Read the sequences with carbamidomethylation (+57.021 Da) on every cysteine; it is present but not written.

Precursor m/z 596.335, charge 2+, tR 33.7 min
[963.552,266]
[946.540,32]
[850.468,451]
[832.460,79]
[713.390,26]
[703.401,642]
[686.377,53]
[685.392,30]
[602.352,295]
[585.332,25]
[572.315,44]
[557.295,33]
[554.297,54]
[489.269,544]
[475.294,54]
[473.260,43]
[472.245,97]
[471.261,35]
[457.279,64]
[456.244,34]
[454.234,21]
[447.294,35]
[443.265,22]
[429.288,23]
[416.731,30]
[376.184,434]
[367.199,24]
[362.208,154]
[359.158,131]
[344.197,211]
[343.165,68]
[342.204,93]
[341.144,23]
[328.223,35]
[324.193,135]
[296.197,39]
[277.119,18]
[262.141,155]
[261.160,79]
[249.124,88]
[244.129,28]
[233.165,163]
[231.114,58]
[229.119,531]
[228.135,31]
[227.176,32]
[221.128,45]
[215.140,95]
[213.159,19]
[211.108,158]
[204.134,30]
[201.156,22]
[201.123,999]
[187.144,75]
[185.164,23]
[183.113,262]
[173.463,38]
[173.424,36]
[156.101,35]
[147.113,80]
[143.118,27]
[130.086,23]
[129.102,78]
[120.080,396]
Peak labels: 147.113 (y1 +K), 262.141 (y2 +D), 376.184 (y3 +N), 602.352 (y5 +IL), 850.468 (y7 +FT), 963.552 (y8 +L), 229.119 (b2 +EV), 342.204 (b3 +L), 489.269 (b4 +F), 703.401 (b6 +TI), 129.102 (y1-H2O), 130.086 (y1-NH3), 244.129 (y2-H2O), 359.158 (y3-NH3), 472.245 (y4-NH3), 585.332 (y5-NH3), 686.377 (y6-NH3), 832.460 (y7-H2O), 416.731 (y7-H2O 2+), 946.540 (y8-NH3), 211.108 (b2-H2O), 324.193 (b3-H2O), 471.261 (b4-H2O), 572.315 (b5-H2O), 685.392 (b6-H2O), 201.123 (a2), 185.164 (internal VL-CO), 187.144 (internal TI-CO), 213.159 (internal VL), 215.140 (internal TI), 221.128 (internal FT-CO), 227.176 (internal IL), 228.135 (internal LN), 231.114 (internal FT-H2O), 233.165 (internal LF-CO), 249.124 (internal FT), 261.160 (internal LF), 328.223 (internal TIL), 344.197 (internal LFT-H2O), 362.208 (internal LFT), 456.244 (internal ILND), 475.294 (internal LFTI), 120.080 (imm(F))
Shortlist: {"EVLFTILNDK": 0.99}
Modifications: none; Share of listed intensity explained: 88%; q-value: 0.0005; From protein: Efflux transporter, RND family, MFP subunit (HMPREF0397_1743, D5REV8); Position in protein: 205-214; Measured neutral mass: 1190.655 Da; Residues the ladder does not order: E1-V2

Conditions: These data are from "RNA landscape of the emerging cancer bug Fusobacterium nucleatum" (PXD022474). The sample under study is from Fusobacterium nucleatum subsp. nucleatum ATCC 23726. Sample details: strain: ATCC 23726. Enzyme used for proteolysis: trypsin. Instrument: Orbitrap Fusion; fragmentation: HCD.